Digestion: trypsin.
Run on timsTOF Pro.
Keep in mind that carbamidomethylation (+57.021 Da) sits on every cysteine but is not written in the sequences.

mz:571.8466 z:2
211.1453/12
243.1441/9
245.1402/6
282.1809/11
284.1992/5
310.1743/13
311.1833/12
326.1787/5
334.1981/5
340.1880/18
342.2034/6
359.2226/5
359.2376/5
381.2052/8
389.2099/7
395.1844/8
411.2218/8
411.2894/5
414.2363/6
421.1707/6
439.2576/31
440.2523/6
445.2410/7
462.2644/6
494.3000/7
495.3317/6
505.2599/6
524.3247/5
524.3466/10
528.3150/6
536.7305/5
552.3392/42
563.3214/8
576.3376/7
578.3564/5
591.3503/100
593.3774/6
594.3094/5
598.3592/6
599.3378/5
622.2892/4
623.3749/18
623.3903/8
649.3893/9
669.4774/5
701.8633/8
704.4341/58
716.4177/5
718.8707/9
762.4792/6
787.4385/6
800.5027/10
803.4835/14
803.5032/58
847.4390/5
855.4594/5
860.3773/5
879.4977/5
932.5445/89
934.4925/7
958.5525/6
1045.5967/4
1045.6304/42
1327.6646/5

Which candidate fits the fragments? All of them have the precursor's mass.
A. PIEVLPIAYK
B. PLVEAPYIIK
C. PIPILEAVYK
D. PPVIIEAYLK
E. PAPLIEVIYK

A (PIEVLPIAYK).

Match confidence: 99%
Peak annotations: b2 (211.1453); internal-PIA (282.1809); y2 (310.1743); b3 (340.1880); internal-IEV (342.2034); b4 (439.2576); y4 (494.3000); a5 (524.3466); b5 (552.3392); precursor-NH3 2+ (563.3214); y5 (591.3503); b6 (649.3893); y6 (704.4341); b7 (762.4792); y7 (803.5032); y8 (932.5445); y9 (1045.6304)